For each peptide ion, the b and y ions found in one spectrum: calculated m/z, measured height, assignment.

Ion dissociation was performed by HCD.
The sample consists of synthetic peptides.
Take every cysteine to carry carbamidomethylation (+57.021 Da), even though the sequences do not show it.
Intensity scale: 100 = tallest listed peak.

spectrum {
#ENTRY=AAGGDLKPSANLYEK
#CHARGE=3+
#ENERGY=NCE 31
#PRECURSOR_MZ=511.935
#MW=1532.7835
M/Z, RelativeIntensity, Annotation
143.081, 37, b2
147.113, 15, y1
200.103, 3, b3
276.155, 9, y2
439.219, 10, y3
461.237, 6, y8(2+)
525.285, 11, y9(2+)
552.303, 4, y4
581.827, 9, y10(2+)
639.340, 4, y11(2+)
666.346, 5, y5
667.851, 10, y12(2+)
696.362, 71, y13(2+)
731.880, 18, y14(2+)
737.383, 4, y6
824.415, 6, y7
921.468, 100, y8
1049.563, 7, y9
}

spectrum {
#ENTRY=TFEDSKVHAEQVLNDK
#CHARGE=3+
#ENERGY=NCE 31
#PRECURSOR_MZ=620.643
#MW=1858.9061
M/Z, RelativeIntensity, Annotation
147.113, 8, y1
249.123, 34, b2
262.140, 9, y2
376.183, 12, y3
378.166, 2, b3
458.740, 2, y8(2+)
489.267, 12, y4
493.193, 2, b4
508.246, 2, b9(2+)
527.270, 8, y9(2+)
572.767, 2, b10(2+)
576.804, 4, y10(2+)
588.335, 7, y5
636.796, 4, b11(2+)
640.852, 5, y11(2+)
684.367, 23, y12(2+)
686.331, 2, b12(2+)
716.394, 6, y6
741.881, 34, y13(2+)
742.873, 3, b13(2+)
806.402, 100, y14(2+)
807.388, 9, b7
845.436, 9, y7
879.936, 13, y15(2+)
916.473, 15, y8
1053.532, 18, y9
1152.601, 7, y10
}

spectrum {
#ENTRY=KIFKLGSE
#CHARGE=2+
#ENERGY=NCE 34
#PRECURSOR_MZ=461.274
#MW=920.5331
M/Z, RelativeIntensity, Annotation
148.060, 23, y1
235.092, 23, y2
242.186, 12, b2
292.114, 7, y3
389.255, 40, b3
405.198, 21, y4
533.293, 49, y5
680.361, 100, y6
793.445, 37, y7
}

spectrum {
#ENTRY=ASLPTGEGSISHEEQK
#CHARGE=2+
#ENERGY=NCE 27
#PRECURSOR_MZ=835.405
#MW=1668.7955
M/Z, RelativeIntensity, Annotation
147.113, 1, y1
159.076, 1, b2
272.160, 1, b3
275.171, 3, y2
404.214, 1, y3
533.257, 3, y4
600.778, 3, y11(2+)
651.302, 3, y12(2+)
670.315, 3, y5
699.828, 100, y13(2+)
756.370, 15, y14(2+)
757.348, 7, y6
799.886, 2, y15(2+)
800.378, 1, b9
870.432, 2, y7
957.464, 2, y8
1014.485, 10, y9
1137.553, 1, b12
1143.528, 2, y10
1200.549, 6, y11
1266.596, 1, b13
1301.597, 4, y12
1395.639, 2, b14
1398.650, 16, y13
}

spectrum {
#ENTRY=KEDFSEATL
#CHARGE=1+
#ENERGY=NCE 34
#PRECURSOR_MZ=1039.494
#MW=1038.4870
M/Z, RelativeIntensity, Annotation
233.150, 17, y2
258.145, 47, b2
304.187, 4, y3
373.172, 89, b3
520.240, 54, b4
607.272, 43, b5
736.315, 83, b6
807.352, 100, b7
908.400, 57, b8
}

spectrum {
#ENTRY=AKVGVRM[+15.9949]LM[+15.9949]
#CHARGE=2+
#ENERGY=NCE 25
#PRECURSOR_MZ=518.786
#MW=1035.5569
M/Z, RelativeIntensity, Annotation
166.053, 14, y1
200.139, 57, b2
279.137, 2, y2
299.208, 26, b3
356.229, 3, b4
419.220, 11, y7(2+)
436.263, 12, b8(2+)
455.298, 6, b5
483.267, 21, y8(2+)
582.274, 12, y4
611.399, 2, b6
681.342, 7, y5
738.364, 75, y6
758.434, 2, b7
837.432, 100, y7
871.518, 11, b8
}

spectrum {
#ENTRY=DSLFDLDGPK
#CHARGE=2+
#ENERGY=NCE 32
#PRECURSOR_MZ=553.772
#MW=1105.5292
M/Z, RelativeIntensity, Annotation
147.113, 1, y1
203.066, 17, b2
244.166, 6, y2
301.187, 35, y3
316.150, 6, b3
396.200, 2, y7(2+)
416.214, 8, y4
452.742, 1, y8(2+)
529.298, 16, y5
644.325, 50, y6
791.393, 100, y7
904.477, 19, y8
}

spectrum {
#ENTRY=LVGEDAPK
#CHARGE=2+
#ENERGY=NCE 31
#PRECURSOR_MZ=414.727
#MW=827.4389
M/Z, RelativeIntensity, Annotation
147.113, 5, y1
213.160, 14, b2
244.166, 74, y2
315.203, 16, y3
430.230, 10, y4
559.272, 3, y5
616.294, 100, y6
715.362, 27, y7
}

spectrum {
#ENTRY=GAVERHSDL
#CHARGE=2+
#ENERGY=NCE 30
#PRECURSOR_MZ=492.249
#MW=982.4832
M/Z, RelativeIntensity, Annotation
129.066, 12, b2
132.102, 6, y1
228.134, 8, b3
247.129, 8, y2
325.672, 16, b6(2+)
334.161, 3, y3
357.177, 2, b4
369.188, 25, b7(2+)
378.685, 5, y6(2+)
426.702, 100, b8(2+)
428.220, 41, y7(2+)
463.738, 14, y8(2+)
471.220, 6, y4
513.278, 12, b5
627.321, 15, y5
650.337, 19, b6
737.369, 7, b7
756.363, 38, y6
852.396, 6, b8
855.432, 22, y7
}

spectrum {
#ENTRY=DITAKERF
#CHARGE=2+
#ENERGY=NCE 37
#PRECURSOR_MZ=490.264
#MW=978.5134
M/Z, RelativeIntensity, Annotation
166.086, 4, y1
229.118, 24, b2
290.166, 8, y4(2+)
322.187, 14, y2
325.685, 9, y5(2+)
330.166, 6, b3
376.208, 19, y6(2+)
407.725, 2, b7(2+)
432.751, 2, y7(2+)
451.230, 22, y3
579.325, 44, y4
650.362, 53, y5
751.410, 100, y6
}

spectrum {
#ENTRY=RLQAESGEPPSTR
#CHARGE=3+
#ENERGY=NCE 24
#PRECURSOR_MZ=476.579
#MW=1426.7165
M/Z, RelativeIntensity, Annotation
175.119, 1, y1
230.629, 3, y4(2+)
270.192, 2, b2
279.156, 100, y5(2+)
299.669, 1, b5(2+)
343.185, 3, b6(2+)
363.199, 3, y3
371.696, 2, b7(2+)
398.251, 9, b3
436.217, 2, b8(2+)
460.251, 31, y4
469.288, 11, b4
557.304, 87, y5
598.331, 23, b5
685.363, 12, b6
686.347, 5, y6
742.384, 27, b7
743.368, 10, y7
830.400, 4, y8
871.427, 51, b8
}

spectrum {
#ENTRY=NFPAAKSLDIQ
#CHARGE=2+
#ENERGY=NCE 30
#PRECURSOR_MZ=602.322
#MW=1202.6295
M/Z, RelativeIntensity, Annotation
147.076, 84, y1
260.160, 14, y2
262.119, 30, b2
359.171, 7, b3
471.766, 100, y9(2+)
501.246, 2, b5
545.301, 5, y10(2+)
575.304, 4, y5
629.341, 2, b6
703.398, 7, y6
774.436, 18, y7
829.457, 4, b8
845.473, 18, y8
942.525, 98, y9
944.484, 8, b9
1057.568, 4, b10
}

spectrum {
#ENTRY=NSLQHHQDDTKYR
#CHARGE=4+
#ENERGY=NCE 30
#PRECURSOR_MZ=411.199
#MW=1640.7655
M/Z, RelativeIntensity, Annotation
175.119, 10, y1
202.082, 5, b2
233.642, 7, y3(2+)
284.166, 100, y4(2+)
315.166, 2, b3
338.182, 73, y2
341.680, 6, y5(2+)
354.837, 4, y8(3+)
359.175, 1, b6(2+)
399.193, 3, y6(2+)
400.523, 8, y9(3+)
443.209, 3, y10(3+)
463.222, 5, y7(2+)
466.277, 19, y3
480.904, 8, y11(3+)
509.915, 14, y12(3+)
531.752, 28, y8(2+)
538.231, 4, b9(2+)
567.325, 11, y4
600.281, 20, y9(2+)
664.311, 4, y10(2+)
682.352, 6, y5
797.379, 8, y6
925.437, 8, y7
1062.496, 4, y8
}